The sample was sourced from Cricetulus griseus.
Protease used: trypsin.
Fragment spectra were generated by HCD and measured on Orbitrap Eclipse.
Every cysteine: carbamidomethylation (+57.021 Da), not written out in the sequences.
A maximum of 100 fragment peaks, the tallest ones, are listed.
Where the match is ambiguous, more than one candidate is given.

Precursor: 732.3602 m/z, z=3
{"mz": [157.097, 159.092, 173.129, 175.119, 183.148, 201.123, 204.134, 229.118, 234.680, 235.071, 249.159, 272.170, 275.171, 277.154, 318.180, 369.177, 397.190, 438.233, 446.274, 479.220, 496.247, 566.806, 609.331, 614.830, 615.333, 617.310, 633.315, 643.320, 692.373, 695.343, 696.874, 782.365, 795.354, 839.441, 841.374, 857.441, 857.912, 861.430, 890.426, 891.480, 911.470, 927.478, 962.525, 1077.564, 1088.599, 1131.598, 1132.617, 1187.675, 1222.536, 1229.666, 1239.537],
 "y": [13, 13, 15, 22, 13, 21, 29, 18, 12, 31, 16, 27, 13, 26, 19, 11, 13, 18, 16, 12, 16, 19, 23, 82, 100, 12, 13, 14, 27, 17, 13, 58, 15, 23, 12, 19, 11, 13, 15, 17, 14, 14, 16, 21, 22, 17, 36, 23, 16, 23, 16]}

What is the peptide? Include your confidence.
NPNAVLTFVDDNLSQEYQK
Probability correct: 99%
Runners-up: none

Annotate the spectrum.
y2 at 275.171; b4 at 397.190; y3 at 438.233; b5-NH3 at 479.220; b5 at 496.247; b6 at 609.331; b7-H2O at 692.373; y5 at 695.343; y6 at 782.365; b8-H2O at 839.441; b8 at 857.441; y10-NH3 at 1222.536; y10 at 1239.537

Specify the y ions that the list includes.
y2, y3, y5, y6 and y10.

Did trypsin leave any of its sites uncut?
None present.

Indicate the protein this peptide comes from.
IQ motif containing GTPase activating protein 2 (Iqgap2, A0A8C2MQW5), residues 239 to 257; number of other genes with the same peptide: 1.